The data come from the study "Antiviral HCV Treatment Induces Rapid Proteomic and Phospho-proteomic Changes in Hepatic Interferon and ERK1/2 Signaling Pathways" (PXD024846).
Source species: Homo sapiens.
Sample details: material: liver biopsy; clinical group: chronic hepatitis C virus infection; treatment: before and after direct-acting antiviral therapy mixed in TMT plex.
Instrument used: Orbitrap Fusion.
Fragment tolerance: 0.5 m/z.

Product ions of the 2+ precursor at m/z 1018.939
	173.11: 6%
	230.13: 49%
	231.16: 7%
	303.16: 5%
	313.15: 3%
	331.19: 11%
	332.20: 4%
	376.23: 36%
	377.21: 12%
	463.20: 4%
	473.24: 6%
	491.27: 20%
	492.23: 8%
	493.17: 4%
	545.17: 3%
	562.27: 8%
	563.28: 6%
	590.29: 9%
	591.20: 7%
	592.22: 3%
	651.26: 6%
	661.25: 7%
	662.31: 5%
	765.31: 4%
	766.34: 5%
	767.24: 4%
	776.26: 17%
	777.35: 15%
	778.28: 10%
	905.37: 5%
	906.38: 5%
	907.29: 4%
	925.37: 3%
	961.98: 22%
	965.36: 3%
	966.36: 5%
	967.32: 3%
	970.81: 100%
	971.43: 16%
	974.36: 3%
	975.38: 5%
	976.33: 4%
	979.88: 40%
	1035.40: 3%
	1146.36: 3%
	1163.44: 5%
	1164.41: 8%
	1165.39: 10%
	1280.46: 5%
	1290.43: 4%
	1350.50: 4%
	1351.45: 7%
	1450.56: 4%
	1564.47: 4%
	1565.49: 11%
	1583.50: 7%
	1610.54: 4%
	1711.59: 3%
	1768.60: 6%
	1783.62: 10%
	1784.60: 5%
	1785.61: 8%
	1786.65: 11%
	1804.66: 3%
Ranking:
* [+229.1629]-TC[+57.0215]VADES[+79.9663]AENC[+57.0215]DK[+229.1629] - 99%
Modified residues: a TMT 6/10/11-plex tag on the N-terminus, carbamidomethylation on C2, phosphorylation on S7, carbamidomethylation on C11 and a TMT 6/10/11-plex tag on K13; Explained intensity: 25%; Bonds covered: 9 of 12; From protein: Albumin (ALB, P02768); Location: 76-88; Species: Homo sapiens; Residues the ladder does not order: C2-V3, A8-E9, C11-D12
Labelled peaks: y1 (376.23), y3 (651.26), y4 (765.31), y6 (965.36), b1 (331.19), b3 (590.29), b4 (661.25), b5 (776.26), b6 (905.37), y8-H3PO4 (1163.44), b7-H3PO4 (974.36), a1 (303.16), a2 (463.20), a3 (562.27), b2 or y2 (491.27), y1 13C (377.21)